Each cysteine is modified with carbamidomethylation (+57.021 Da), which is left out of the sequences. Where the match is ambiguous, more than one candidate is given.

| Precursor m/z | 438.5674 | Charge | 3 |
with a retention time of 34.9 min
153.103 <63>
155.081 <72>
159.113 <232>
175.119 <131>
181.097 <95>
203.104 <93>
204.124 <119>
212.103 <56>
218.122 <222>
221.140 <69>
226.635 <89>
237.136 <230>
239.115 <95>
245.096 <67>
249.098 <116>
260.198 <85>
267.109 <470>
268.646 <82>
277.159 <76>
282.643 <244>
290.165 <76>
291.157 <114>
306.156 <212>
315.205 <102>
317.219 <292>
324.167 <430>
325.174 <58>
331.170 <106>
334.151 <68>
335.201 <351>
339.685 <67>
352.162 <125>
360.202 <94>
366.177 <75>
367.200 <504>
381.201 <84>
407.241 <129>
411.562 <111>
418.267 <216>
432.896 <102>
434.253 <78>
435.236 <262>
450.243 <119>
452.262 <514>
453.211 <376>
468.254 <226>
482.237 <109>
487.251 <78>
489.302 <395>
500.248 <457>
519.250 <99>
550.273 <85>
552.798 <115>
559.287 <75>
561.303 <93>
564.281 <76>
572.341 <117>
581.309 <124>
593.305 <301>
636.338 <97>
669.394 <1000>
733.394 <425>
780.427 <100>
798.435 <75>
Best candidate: KSVHEPM[Oxidation]ATGLK
Assignment confidence: firm, 99%
Formula: C56H96N16O18S; Calculated mass: 1312.6809 Da; Precursor mass error: -0.4 ppm; Matched intensity: 79%; Bond coverage: 9 of 11; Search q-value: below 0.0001; Taxon: Ruegeria pomeroyi; Stretches of unproven order: S2-V3, L11-K12
Matched peaks:
* 669.394 = y(7)-CH4SO+
* 452.262 = b(4)+
* 367.200 = y(7)++
* 267.109 = HE internal
* 500.248 = y(9)++
* 324.167 = SVH internal
* 733.394 = y(7)+
* 489.302 = y(5)+
* 453.211 = SVHE internal
* 335.201 = y(7)-CH4SO++
* 593.305 = y(11)++
* 317.219 = y(3)+
* 435.236 = b(4)-NH3+
* 282.643 = b(5)-NH3++
* 159.113 = y(3)++
* 237.136 = VH internal
* 468.254 = y(9)-CH4SO++
* 218.122 = b(4)-NH3++
* 418.267 = y(4)+
* 306.156 = SVH-H2O internal
* 581.309 = b(5)+
* 572.341 = y(6)-CH4SO+
* 249.098 = HE-H2O internal
* 291.157 = b(5)++
* 331.170 = b(6)-NH3++
* 432.896 = parent-NH3+++
* 315.205 = b(3)+
* 636.338 = y(6)+
* 239.115 = HE-CO internal
* 561.303 = y(11)-CH4SO++
* 226.635 = b(4)++
* 260.198 = y(2)+
* 434.253 = b(4)-H2O+
* 564.281 = b(5)-NH3+
* 366.177 = VHE internal
* 798.435 = y(8)-CH4SO+
* 245.096 = PM[Oxidation] internal
* 339.685 = b(6)++

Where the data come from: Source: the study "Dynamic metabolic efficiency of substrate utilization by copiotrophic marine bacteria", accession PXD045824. Species in the dataset: Alteromonas macleodii and Ruegeria pomeroyi DSS-3. Conditions of this sample: strain: DSS-3; material: cells; medium: acetate. The protein sample was treated with trypsin for digestion. Run on Orbitrap Fusion.